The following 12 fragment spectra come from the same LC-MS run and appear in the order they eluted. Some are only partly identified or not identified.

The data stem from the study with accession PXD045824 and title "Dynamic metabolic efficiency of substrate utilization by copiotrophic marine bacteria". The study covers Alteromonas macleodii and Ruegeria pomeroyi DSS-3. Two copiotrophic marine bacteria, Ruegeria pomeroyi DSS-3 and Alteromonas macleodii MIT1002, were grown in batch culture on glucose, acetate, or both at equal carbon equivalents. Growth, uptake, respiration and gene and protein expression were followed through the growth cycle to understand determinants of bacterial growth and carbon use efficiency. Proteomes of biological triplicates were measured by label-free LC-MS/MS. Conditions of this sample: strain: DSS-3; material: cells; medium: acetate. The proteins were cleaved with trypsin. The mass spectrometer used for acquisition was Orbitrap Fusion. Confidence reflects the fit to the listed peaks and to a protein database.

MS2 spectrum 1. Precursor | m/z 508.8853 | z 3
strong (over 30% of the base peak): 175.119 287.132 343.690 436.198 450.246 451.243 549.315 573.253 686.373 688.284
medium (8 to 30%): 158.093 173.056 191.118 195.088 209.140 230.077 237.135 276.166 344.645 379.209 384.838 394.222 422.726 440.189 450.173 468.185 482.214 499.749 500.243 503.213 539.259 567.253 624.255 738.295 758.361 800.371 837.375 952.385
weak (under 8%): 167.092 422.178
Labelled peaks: 175.12 y1 | 276.17 y2 | 436.20 y3 | 573.25 y4 | 287.13 y4 2+ | 688.28 y5 | 344.65 y5 2+ | 624.26 b6 | 738.30 b7 | 952.39 b9 | 158.09 y1-NH3 | 468.19 b9-NH3 2+ | 503.21 precursor-NH3 3+
Suggested sequence: (pyro)-QGFGHNNVDHC(cam)TR, 0.99
Likely also present: DGGTHVAGFR (2+), giving 173.06 b2 | 230.08 b3 | 379.21 y3 | 450.25 y4 | 549.32 y5 | 567.25 b6 | 686.37 y6

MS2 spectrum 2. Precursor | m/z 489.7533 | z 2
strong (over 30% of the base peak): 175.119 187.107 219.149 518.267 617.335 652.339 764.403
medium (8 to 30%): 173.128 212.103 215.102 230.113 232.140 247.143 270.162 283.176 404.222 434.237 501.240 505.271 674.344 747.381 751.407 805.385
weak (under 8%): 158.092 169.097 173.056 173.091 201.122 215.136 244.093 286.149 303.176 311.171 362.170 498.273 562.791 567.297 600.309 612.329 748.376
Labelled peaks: 175.12 y1 | 303.18 y2 | 404.22 y3 | 518.27 y4 | 617.34 y5 | 764.40 y6 | 215.10 b2 | 362.17 b3 | 158.09 y1-NH3 | 286.15 y2-NH3 | 501.24 y4-NH3 | 600.31 y5-NH3 | 747.38 y6-NH3 | 187.11 a2 | 212.10 internal-TQ-H2O | 219.15 internal-VF-CO | 230.11 internal-TQ | 247.14 internal-VF
Suggested sequence: DVFVNTQR, 0.99

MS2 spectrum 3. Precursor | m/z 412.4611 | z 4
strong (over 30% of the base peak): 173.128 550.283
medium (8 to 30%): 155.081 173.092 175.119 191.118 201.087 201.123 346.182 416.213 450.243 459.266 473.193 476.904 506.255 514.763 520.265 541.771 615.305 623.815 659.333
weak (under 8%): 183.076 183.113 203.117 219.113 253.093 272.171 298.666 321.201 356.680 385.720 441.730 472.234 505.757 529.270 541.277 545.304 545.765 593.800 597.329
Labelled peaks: 175.12 y1 | 272.17 y2 | 321.20 y5 2+ | 385.72 y6 2+ | 450.24 y7 2+ | 514.76 y8 2+ | 550.28 y9 2+ | 623.82 y10 2+ | 416.21 y10 3+ | 659.33 y11 2+ | 201.12 b2 | 441.73 y7-NH3 2+ | 505.76 y8-H2O 2+ | 506.26 y8-NH3 2+ | 541.28 y9-H2O 2+ | 541.77 y9-NH3 2+ | 615.31 y10-NH3 2+ | 183.11 b2-H2O | 173.13 a2 | 173.09 internal-EA-CO | 183.08 internal-EA-H2O | 191.12 internal-AF-CO | 201.09 internal-EA | 219.11 internal-AF
Suggested sequence: SIEAFAEEEGRRPR, 0.99

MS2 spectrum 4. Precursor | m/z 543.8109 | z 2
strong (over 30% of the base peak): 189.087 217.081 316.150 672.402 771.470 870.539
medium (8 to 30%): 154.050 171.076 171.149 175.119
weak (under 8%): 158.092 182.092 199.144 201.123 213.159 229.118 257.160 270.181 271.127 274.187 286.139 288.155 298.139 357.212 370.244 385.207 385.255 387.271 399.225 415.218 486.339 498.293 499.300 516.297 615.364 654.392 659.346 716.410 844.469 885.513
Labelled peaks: 175.12 y1 | 274.19 y2 | 387.27 y3 | 486.34 y4 | 672.40 y6 | 771.47 y7 | 870.54 y8 | 217.08 b2 | 316.15 b3 | 415.22 b4 | 158.09 y1-NH3 | 257.16 y2-NH3 | 370.24 y3-NH3 | 654.39 y6-H2O | 298.14 b3-H2O | 189.09 a2 | 288.16 a3 | 171.15 internal-VV-CO | 199.14 internal-VV | 201.12 internal-EV-CO | 213.16 internal-VI | 229.12 internal-EV | 270.18 internal-GVI | 286.14 internal-VEG | 385.21 internal-VVEG | 399.23 internal-EGVI
Suggested sequence: SEVVEGVIVR, 0.99
Likely also present: GSVQTVMPLR (2+), giving 385.26 y3 | 516.30 y4 | 615.36 y5 | 716.41 y6 | 844.47 y7

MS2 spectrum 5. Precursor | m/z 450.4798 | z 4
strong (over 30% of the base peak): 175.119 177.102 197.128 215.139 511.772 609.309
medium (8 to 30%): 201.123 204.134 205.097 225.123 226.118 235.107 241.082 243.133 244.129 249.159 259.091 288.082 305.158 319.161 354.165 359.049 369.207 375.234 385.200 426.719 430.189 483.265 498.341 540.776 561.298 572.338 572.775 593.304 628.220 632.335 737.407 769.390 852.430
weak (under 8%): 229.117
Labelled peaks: 175.12 y1 | 609.31 y5 | 305.16 y5 2+ | 737.41 y6 | 369.21 y6 2+ | 852.43 y7 | 426.72 y7 2+ | 483.27 y8 2+ | 511.77 y9 2+ | 593.30 y10 2+ | 243.13 b2 | 225.12 b2-H2O | 354.17 b3-H2O | 215.14 a2 | 201.12 internal-LD-CO | 229.12 internal-LD | 241.08 internal-EE-H2O | 244.13 internal-DK | 259.09 internal-EE
Suggested sequence: ELEELYGLDKPAHER, 0.99
Likely also present: GFDLM(ox)HAGESIR (3+), giving 205.10 b2 | 375.23 y3 | 561.30 y5 | 632.34 y6 | 769.39 y7

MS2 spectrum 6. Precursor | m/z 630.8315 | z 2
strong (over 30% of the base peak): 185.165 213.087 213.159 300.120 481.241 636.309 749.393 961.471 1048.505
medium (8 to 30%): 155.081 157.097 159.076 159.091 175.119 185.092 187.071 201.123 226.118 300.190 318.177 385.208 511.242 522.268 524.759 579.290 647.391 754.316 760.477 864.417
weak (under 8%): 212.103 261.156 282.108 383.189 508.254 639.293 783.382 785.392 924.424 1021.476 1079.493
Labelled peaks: 261.16 y2 | 318.18 y3 | 522.27 y5 | 579.29 y6 | 636.31 y7 | 749.39 y8 | 864.42 y9 | 961.47 y10 | 481.24 y10 2+ | 1048.51 y11 | 524.76 y11 2+ | 213.16 b2 | 300.19 b3 | 185.17 a2 | 157.10 internal-SP-CO | 185.09 internal-SP | 201.12 internal-IS | 213.09 internal-PD | 282.11 internal-SPD-H2O | 300.12 internal-SPD
Suggested sequence: VISPDIGGGFGNK, 0.99

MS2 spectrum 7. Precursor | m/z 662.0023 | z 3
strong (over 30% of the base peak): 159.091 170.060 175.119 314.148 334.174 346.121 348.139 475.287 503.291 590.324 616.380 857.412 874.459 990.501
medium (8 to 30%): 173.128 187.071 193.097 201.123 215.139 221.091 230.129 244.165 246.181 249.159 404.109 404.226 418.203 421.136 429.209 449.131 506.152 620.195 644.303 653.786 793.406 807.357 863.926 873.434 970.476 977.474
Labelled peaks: 175.12 y1 | 404.23 y4 | 503.29 y5 | 616.38 y6 | 418.20 b7-H2O 2+
Suggested sequence: KDTEHEIEADTVLVATGR, 0.60; else something unlisted, 0.40

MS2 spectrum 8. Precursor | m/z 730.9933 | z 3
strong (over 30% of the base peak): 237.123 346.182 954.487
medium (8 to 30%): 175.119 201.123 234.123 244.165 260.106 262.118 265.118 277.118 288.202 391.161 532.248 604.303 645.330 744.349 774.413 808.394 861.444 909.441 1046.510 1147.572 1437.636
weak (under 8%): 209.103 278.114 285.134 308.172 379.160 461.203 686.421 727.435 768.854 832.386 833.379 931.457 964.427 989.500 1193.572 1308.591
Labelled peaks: 175.12 y1 | 346.18 y3 | 532.25 y5 | 645.33 y6 | 808.39 y7 | 909.44 y8 | 1193.57 y10 | 1308.59 y11 | 1437.64 y12 | 768.85 y13 2+ | 833.38 y14 2+ | 265.12 b2 | 379.16 b3 | 237.12 a2 | 234.12 internal-NF-CO | 262.12 internal-NF | 277.12 internal-FE | 278.11 internal-YN | 285.13 internal-FH | 391.16 internal-NFE
Suggested sequence: TYNFEVEDFHTYIADGNR, 0.99

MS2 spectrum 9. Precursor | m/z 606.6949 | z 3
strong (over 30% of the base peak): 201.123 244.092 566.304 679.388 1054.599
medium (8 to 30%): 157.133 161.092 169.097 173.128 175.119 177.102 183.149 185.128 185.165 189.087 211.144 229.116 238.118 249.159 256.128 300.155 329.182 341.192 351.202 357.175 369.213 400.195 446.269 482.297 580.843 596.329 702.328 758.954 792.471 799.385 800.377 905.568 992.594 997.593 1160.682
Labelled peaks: 175.12 y1 | 446.27 y4 | 997.59 y9 | 1054.60 y10 | 596.33 y11 2+ | 758.95 y14 2+ | 189.09 b2 | 161.09 a2
Suggested sequence: TSILVLHGPNLNLLGTR, 0.90
Likely also present: AGDLADLPASLILPQGHK (3+), giving 244.09 b3 | 341.19 y3 | 357.18 b4 | 566.30 y5 | 679.39 y6 | 792.47 y7 | 992.59 y9 | 1160.68 y11

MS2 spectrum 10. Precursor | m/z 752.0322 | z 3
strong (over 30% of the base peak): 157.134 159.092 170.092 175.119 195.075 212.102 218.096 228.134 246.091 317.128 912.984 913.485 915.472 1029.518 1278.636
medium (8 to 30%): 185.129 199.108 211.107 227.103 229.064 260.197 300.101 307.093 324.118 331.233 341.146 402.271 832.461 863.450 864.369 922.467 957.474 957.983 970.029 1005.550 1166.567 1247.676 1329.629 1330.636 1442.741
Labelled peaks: 175.12 y1 | 915.47 y7 | 1029.52 y8 | 1166.57 y9 | 1329.63 y10 | 1442.74 y11 | 957.47 y16 2+ | 212.10 b2 | 341.15 b3 | 195.08 b2-NH3 | 324.12 b3-NH3 | 957.98 y16 2+ isotope | 1330.64 y10 isotope
Suggested sequence: NPEAGTELLYHNPSYVFFR, 0.90

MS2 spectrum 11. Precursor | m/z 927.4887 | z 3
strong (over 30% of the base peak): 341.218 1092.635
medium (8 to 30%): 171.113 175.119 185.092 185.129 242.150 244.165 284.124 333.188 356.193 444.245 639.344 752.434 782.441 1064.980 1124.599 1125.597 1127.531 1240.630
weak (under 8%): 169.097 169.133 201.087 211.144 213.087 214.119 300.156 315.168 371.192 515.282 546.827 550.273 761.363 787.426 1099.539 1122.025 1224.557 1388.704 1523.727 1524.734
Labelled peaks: 244.17 y2 | 341.22 y3 | 171.11 y3 2+ | 1092.64 y11 | 546.83 y11 2+ | 242.15 b2 | 371.19 b3 | 1127.53 b11 | 1523.73 b15-H2O | 1099.54 a11 | 185.09 internal-PS | 185.13 internal-IA | 201.09 internal-AE | 211.14 internal-IP | 214.12 internal-VGG | 356.19 internal-GGQI | 1524.73 b15-H2O isotope
Suggested sequence: LQEMGHGVAGFIAETFPSVGGQIIPPK, 0.90

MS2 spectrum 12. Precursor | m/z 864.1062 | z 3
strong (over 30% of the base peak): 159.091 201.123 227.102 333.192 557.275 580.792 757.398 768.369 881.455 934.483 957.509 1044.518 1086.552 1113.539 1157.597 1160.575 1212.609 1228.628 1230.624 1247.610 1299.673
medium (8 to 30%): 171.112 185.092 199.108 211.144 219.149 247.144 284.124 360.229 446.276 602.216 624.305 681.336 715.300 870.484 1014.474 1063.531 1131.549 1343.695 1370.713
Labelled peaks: 333.19 y2 | 446.28 y3 | 934.48 y8 | 1063.53 y9 | 1160.58 y10 | 580.79 y10 2+ | 1247.61 y11 | 624.31 y11 2+ | 171.11 b2 | 681.34 b6 | 768.37 b7 | 881.46 b8 | 1044.52 b9 | 1131.55 b10 | 1230.62 b11 | 1343.70 b12 | 1113.54 b10-H2O | 557.28 b10-H2O 2+ | 1212.61 b11-H2O | 185.09 internal-SP | 199.11 internal-PE-CO | 201.12 internal-SI | 227.10 internal-PE | 284.12 internal-PEG | 159.09 imm. W
Suggested sequence: VAMLEHSIYSVISPEGC(cam)ASILWK, 0.99